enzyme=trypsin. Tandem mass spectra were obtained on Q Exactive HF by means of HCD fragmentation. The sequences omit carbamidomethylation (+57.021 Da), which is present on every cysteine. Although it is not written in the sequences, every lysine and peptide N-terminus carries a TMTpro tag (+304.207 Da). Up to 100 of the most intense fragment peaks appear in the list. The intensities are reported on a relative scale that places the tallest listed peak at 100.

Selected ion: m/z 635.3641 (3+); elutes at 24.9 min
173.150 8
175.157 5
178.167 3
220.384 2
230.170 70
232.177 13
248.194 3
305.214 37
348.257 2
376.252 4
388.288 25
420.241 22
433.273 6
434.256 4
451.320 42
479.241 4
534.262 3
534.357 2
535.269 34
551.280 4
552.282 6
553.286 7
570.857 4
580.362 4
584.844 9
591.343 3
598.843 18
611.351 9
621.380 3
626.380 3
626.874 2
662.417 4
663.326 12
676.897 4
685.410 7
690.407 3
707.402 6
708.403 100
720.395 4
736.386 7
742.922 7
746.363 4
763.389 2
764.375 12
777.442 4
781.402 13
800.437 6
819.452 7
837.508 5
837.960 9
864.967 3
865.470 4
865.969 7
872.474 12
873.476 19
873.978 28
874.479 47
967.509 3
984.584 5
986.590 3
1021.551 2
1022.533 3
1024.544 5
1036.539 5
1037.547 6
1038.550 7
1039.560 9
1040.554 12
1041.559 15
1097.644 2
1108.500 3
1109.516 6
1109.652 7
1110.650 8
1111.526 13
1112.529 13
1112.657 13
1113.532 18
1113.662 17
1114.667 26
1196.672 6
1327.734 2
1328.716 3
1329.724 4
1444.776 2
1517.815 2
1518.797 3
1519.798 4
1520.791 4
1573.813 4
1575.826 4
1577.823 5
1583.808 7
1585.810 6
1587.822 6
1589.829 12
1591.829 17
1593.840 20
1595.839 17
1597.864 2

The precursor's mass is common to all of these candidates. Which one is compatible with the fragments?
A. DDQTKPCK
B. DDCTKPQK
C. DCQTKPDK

Answer: A

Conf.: 0.99
Ions assigned: {"451.320": "y1", "611.351": "y2", "708.403": "y3", "570.857": "y4(2+)", "621.380": "y5(2+)", "685.410": "y6(2+)", "742.922": "y7(2+)", "420.241": "b1", "535.269": "b2", "663.326": "b3", "764.375": "b4", "1196.672": "b5", "598.843": "b5(2+)", "676.897": "y6-NH3(2+)", "746.363": "b4-H2O", "662.417": "int QTK", "777.442": "int DQTK", "305.214": "intact tag"}